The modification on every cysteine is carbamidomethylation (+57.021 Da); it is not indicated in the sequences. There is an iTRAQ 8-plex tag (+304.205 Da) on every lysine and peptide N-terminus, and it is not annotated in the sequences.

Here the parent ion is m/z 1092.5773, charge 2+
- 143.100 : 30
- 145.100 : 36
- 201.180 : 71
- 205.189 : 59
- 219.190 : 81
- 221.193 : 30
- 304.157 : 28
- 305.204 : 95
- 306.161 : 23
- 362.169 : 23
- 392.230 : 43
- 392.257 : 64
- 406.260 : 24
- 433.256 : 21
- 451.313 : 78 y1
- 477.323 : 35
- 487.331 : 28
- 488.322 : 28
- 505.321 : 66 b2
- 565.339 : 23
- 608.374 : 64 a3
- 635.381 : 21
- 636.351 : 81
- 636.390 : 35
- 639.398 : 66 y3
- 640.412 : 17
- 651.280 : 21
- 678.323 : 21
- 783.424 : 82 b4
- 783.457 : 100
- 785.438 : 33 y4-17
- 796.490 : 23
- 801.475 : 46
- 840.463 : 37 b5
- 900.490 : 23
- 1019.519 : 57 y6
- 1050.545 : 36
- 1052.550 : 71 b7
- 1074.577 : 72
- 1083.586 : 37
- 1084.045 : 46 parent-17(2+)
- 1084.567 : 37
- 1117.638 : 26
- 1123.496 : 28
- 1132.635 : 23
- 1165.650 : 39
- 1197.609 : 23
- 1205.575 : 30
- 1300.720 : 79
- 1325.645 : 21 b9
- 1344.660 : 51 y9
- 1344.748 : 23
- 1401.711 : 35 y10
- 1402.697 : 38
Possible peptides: {"SIMFGPDICGYSTK": 0.99}
PTMs: only the fixed ones; Molecular formula: C83[13C]14H154N22[15N]2O28S2; Explained intensity: 30%; Bond coverage: 8 of 13; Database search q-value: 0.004; Observed mass: 2183.140 Da

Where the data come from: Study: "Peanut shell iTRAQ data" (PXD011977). The sample is from Arachis hypogaea. Sample details: run type: fraction series; material: shell; extract: high-pH reversed-phase peptide fraction; itraq channels: mixed treatment conditions. Cleavage enzyme: trypsin. These spectra were measured on TripleTOF 5600.